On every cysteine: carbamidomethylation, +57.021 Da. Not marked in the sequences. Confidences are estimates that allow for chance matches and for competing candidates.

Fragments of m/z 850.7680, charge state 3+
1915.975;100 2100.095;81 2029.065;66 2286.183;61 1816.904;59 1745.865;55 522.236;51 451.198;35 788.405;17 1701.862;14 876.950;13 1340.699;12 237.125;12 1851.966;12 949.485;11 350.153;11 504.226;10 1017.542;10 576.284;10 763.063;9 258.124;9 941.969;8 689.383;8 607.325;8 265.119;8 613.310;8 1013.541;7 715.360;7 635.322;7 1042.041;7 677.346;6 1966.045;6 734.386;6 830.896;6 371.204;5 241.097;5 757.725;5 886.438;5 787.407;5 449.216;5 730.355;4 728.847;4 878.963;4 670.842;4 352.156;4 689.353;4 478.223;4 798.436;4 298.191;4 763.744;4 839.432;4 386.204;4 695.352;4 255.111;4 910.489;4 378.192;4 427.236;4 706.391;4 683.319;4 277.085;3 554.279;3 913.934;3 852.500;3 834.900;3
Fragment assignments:
| m/z | ion |
|---|---|
| 1013.541 | y9 |
| 1340.699 | y12 +PTE |
| 670.842 | y12 2+ |
| 1745.865 | y16 |
| 1816.904 | y17 +A |
| 1915.975 | y18 +V |
| 2029.065 | y19 +I |
| 2100.095 | y20 +A |
| 2286.183 | y21 +W |
| 265.119 | b2 +TY |
| 451.198 | b3 +W |
| 522.236 | b4 +A |
| 635.322 | b5 +I |
| 734.386 | b6 +V |
| 613.310 | y11-H2O 2+ |
| 1851.966 | y18-CH4SO |
| 949.485 | y18-H2O 2+ |
| 1042.041 | y20-NH3 2+ |
| 504.226 | b4-H2O |
| 787.407 | b7-H2O |
| 237.125 | a2 |
| 607.325 | a5 |
| 706.391 | a6 |
| 258.124 | internal WA |
| 277.085 | internal M(ox)E |
| 350.153 | internal YW |
Possible peptides:
1. TYWAIVAGNPHPTEGVM(ox)ELHLAK [0.90]
Formula: C116H176N30O33S | Monoisotopic mass: 2549.2737 Da | Precursor error: +3.3 ppm | Backbone bonds with an ion: 8 of 22 | Observed mass: 2549.282 Da

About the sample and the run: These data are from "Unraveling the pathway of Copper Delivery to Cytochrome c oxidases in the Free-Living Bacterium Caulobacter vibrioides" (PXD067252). Sample organism: Caulobacter vibrioides NA1000. Recorded for this sample: strain: NA1000; material: whole cells. The digestion used trypsin. Source instrument: timsTOF Pro.